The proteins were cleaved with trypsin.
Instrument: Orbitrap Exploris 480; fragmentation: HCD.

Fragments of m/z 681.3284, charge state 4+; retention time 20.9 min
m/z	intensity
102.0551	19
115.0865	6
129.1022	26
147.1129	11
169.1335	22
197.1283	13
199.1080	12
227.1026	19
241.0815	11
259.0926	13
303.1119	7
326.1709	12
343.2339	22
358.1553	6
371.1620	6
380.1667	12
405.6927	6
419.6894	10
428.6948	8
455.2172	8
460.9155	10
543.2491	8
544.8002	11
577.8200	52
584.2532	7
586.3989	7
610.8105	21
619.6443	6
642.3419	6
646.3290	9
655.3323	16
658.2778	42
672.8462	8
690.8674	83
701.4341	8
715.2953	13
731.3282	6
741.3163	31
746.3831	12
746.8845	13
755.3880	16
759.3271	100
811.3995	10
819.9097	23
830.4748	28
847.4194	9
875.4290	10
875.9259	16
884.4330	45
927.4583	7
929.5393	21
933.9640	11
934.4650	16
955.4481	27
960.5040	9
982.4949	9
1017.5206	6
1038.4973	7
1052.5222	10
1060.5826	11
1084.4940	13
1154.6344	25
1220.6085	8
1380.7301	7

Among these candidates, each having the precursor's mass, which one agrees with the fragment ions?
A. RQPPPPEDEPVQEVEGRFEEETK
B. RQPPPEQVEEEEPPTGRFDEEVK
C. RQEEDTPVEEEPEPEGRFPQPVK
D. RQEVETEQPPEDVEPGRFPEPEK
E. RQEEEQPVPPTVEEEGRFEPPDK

C.

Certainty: 99%
Interpreted peaks: immonium E at 102.0551; y_1-H2O at 129.1022; y_1 at 147.1129; internal-PV-CO at 169.1335; internal-PV at 197.1283; internal-TP at 199.1080; internal-EP at 227.1026; internal-EE-H2O at 241.0815; internal-EE at 259.0926; internal-PVE at 326.1709; y_3 at 343.2339; b_6-H2O 2+ at 371.1620; b_6 2+ at 380.1667; b_7-H2O 2+ at 419.6894; b_7 2+ at 428.6948; internal-PVEE at 455.2172; y_12 3+ at 460.9155; b_4 at 543.2491; y_10 2+ at 577.8200; internal-PVEEE at 584.2532; y_11 2+ at 642.3419; y_17 3+ at 655.3323; b_5 at 658.2778; y_12 2+ at 690.8674; a_6 at 731.3282; b_6-H2O at 741.3163; y_13-H2O 2+ at 746.3831; y_13-H2O 2+ isotope at 746.8845; y_13 2+ at 755.3880; b_6 at 759.3271; y_14-NH3 2+ at 811.3995; y_14 2+ at 819.9097; y_15-H2O 2+ at 875.4290; y_15-NH3 2+ at 875.9259; y_15 2+ at 884.4330; a_8 at 927.4583; y_16 2+ at 933.9640; y_16 2+ isotope at 934.4650; b_8 at 955.4481; y_17 2+ at 982.4949; b_9 at 1084.4940; y_10 at 1154.6344; y_12 at 1380.7301
Probably mixed in: AAGCMVEDGKILR [z=2] - b_4 at 303.1119; y_6 at 701.4341; y_7 at 830.4748; y_8 at 929.5393; y_9 at 1060.5826; y_11 at 1220.6085